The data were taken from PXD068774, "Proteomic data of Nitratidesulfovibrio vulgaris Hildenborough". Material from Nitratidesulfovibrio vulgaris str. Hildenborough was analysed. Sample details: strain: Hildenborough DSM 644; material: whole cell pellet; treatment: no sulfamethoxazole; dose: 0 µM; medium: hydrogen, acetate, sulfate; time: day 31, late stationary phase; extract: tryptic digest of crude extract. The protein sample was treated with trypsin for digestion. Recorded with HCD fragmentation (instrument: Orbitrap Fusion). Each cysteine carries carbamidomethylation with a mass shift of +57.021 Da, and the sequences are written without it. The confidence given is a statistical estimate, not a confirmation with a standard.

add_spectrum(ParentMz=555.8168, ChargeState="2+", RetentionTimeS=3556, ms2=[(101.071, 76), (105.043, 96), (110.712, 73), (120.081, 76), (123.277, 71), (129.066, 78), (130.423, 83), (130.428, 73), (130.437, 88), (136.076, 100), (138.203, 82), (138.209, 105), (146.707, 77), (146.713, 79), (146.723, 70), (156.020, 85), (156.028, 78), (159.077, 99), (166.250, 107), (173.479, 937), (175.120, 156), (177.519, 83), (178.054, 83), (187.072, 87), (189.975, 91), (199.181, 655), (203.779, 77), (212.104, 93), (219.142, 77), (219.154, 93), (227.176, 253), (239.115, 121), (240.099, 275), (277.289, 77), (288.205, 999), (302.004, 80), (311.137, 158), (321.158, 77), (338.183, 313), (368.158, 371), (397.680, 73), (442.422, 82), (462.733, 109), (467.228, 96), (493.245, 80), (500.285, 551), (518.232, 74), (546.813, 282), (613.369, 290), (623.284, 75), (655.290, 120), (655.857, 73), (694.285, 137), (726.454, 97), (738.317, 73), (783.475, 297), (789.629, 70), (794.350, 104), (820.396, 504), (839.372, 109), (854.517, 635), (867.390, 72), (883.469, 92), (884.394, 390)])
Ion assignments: 175.120 = y1 | 288.205 = y2 | 500.285 = y4 | 613.369 = y5 | 726.454 = y6 | 783.475 = y7 | 854.517 = y8 | 239.115 = b2-H2O | 240.099 = b2-NH3 | 311.137 = b3-NH3 | 368.158 = b4-NH3 | 101.071 = a1 | 546.813 = parent-H2O++
Likeliest peptide: QQAGLLPDLR
Confidence in the match: firm, 99%
Mods: none | Elemental formula: C48H83N15O15 | Precursor error: -0.2 ppm | Explained intensity: 38% | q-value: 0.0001 | Protein's organism: Nitratidesulfovibrio vulgaris